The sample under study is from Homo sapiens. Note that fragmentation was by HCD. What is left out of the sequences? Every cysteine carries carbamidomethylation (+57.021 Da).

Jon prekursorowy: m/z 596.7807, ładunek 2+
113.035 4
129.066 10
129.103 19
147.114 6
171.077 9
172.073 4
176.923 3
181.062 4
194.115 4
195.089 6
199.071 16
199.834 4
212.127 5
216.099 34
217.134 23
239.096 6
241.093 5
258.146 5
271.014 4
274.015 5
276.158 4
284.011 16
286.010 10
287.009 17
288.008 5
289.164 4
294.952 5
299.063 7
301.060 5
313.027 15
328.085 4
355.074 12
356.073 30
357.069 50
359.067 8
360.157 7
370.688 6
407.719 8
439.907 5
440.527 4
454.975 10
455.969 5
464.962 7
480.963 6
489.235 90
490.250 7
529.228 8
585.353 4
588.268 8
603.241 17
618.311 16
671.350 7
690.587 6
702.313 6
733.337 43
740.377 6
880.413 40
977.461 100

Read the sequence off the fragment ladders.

Precursor neutral mass is 1191.547 Da (m/z 596.7807, charge state 2+).

y ladder as read from the C-terminus, with water plus a proton (19.018) as the base:
y1 147.114: +128.096 = K
y2 276.158: +129.044 = E
y4 490.250: +214.092 = a gap that may be D + V (this step gives no order)
y5 618.311: +128.061 = Q
y6 733.337: +115.026 = D
y7 880.413: +147.076 = F
y8 977.461: +97.048 = P
Remainder from the last y ion to MH+: 215.09 = a gap that may be N + T, or Q + S (this step gives no order)

Result: (215.09 Da)PFDQ(214.092 Da)EK, incomplete where a mass is shown.

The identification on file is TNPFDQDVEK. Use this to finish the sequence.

TN weighs 215.091, for the gap of 215.09.
DV weighs 214.095, for the gap of 214.092.
The peptide's calculated mass is 1191.541 Da.

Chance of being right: 99%
What each peak is: y1 (147.11) | y2 (276.16) | y4 (490.25) | y5 (618.31) | y6 (733.34) | y7 (880.41) | y8 (977.46) | y8^2+ (489.24) | b2 (216.10) | y1-18 (129.10) | y2-18 (258.15) | b2-17 (199.07) | p-17^2+ (588.27) | int. PFD (360.16) | int. PFDQD (603.24) | int. PFDQDV (702.31)